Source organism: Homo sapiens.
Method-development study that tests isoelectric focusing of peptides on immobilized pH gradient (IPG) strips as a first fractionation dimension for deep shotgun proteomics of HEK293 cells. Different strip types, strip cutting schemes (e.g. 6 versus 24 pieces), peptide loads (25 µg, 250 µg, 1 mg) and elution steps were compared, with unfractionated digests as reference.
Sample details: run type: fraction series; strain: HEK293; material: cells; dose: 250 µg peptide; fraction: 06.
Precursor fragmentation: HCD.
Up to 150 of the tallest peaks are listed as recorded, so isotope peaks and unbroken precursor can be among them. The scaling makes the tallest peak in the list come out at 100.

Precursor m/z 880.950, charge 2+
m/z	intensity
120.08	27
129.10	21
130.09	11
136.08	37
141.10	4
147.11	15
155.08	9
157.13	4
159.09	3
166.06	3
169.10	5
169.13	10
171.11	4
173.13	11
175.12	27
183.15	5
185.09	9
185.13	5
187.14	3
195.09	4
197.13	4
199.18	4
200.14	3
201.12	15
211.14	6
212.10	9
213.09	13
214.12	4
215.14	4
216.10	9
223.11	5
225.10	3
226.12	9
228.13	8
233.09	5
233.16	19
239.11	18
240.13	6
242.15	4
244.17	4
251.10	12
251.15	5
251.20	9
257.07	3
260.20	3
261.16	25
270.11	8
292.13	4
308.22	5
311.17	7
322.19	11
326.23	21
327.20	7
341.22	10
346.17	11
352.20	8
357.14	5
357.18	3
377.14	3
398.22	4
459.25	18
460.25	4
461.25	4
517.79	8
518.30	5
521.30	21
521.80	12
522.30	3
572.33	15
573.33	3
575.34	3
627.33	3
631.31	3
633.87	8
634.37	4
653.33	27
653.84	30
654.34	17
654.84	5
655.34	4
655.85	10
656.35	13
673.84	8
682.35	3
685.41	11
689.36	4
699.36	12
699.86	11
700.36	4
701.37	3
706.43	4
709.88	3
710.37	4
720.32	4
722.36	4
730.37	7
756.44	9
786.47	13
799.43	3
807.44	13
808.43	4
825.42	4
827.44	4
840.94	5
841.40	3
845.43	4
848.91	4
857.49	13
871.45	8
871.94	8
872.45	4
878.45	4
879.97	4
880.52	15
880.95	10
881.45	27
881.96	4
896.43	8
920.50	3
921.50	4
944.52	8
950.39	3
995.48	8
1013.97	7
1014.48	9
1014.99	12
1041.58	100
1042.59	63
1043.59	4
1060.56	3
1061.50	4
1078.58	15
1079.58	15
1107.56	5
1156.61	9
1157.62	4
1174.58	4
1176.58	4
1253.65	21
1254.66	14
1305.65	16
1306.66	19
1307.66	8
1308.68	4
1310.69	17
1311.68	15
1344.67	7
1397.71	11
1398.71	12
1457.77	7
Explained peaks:
m/z 120.08: F immonium
m/z 136.08: Y immonium
m/z 175.12: y1
m/z 223.11: a2
m/z 233.09: b2-H2O
m/z 251.10: b2
m/z 270.11: internal-GPD
m/z 322.19: y2
m/z 346.17: b3-H2O
m/z 357.14: internal-SGPD
m/z 357.18: internal-PSTA
m/z 398.22: internal-LHF
m/z 459.25: y3
m/z 460.25: y3 iso1
m/z 521.30: y9++
m/z 521.80: y9++ iso1
m/z 522.30: y9++ iso2
m/z 572.33: y4
m/z 627.33: y11++
m/z 655.85: y12++
m/z 656.35: y12++ iso1
m/z 685.41: y5
m/z 699.36: y13++
m/z 699.86: y13++ iso1
m/z 700.36: y13++ iso2
m/z 720.32: b7
m/z 756.44: y6
m/z 799.43: y15++
m/z 857.49: y7
m/z 880.95: p++
m/z 944.52: y8
m/z 1041.58: y9
m/z 1042.59: y9 iso1
m/z 1043.59: y9 iso2
m/z 1156.61: y10
m/z 1157.62: y10 iso1
m/z 1253.65: y11
m/z 1310.69: y12
m/z 1311.68: y12 iso1
m/z 1397.71: y13
m/z 1398.71: y13 iso1
Suggested sequence: YSLSGPDPSTAILHFR (very high, 99%)
Modified residues: none
Chemical formula: C80H121N21O24
Explained intensity: 41%
Protein's organism: Homo sapiens
Observed mass: 1759.885 Da
Stretches of unproven order: none